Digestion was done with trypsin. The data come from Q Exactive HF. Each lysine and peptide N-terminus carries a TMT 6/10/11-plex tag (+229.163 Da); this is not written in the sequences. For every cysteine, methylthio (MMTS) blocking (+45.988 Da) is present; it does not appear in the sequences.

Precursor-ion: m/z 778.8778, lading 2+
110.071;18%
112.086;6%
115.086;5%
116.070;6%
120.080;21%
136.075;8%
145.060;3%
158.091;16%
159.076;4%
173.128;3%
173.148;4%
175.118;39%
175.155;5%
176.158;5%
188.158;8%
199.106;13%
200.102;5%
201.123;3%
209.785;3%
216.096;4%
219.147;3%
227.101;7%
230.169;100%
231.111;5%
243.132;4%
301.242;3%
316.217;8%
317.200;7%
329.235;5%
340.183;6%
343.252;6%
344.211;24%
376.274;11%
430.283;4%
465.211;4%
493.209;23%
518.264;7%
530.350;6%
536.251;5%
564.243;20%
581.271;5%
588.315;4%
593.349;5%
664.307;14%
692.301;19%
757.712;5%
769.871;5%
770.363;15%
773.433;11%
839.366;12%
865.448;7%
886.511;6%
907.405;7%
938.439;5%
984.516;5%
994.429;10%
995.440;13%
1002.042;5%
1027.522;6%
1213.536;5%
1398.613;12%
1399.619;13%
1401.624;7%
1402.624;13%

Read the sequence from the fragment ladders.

The precursor sits at m/z 778.8778 with charge 2+, so the neutral mass is 1555.741 Da.

Reading from the C-terminal end, the y series starts at water plus a proton (19.018):
y1 175.118: +156.100 = R
y(n) 518.264: +343.146 = a gap, not read here
y(n) 865.448: +347.184 = a gap, not read here
y(n) 1213.536: +348.088 = a gap, not read here
Step from the final y ion to the whole peptide (MH+): 343.21 = N with the terminal +229.16

b series, reading in from the N-terminus, initial value a proton (1.007):
b1 344.211: +343.204 = N with the terminal +229.16
b2 493.209: +148.998 = C(+45.99)
b3 564.243: +71.034 = A
b4 692.301: +128.058 = Q
b5 839.366: +147.065 = F
b6 938.439: +99.073 = V

b 938.439 plus y 518.264 differs from the neutral mass plus two protons by 101.05 = T

These steps get as far as NCAQFVT<gap 343.146>R, leaving the gaps open.

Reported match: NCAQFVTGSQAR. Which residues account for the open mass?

343.146 = GSQA (calculated 343.149)
The whole peptide comes to 1555.744 Da, against 1555.741 measured.

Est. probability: 99%
Peak assignments: imm(R-NH3) (112.086), imm(F) (120.080), y1-NH3 (158.091), y1 (175.118), intact tag (230.169), a1 (316.217), b1 (344.211), a2 (465.211), b2 (493.209), y5 (518.264), a3 (536.251), b3 (564.243), a4 (664.307), b4 (692.301), precursor-H2O^2 (769.871), precursor-NH3^2 (770.363), b5 (839.366), y8 (865.448), b6 (938.439), y11 (1213.536)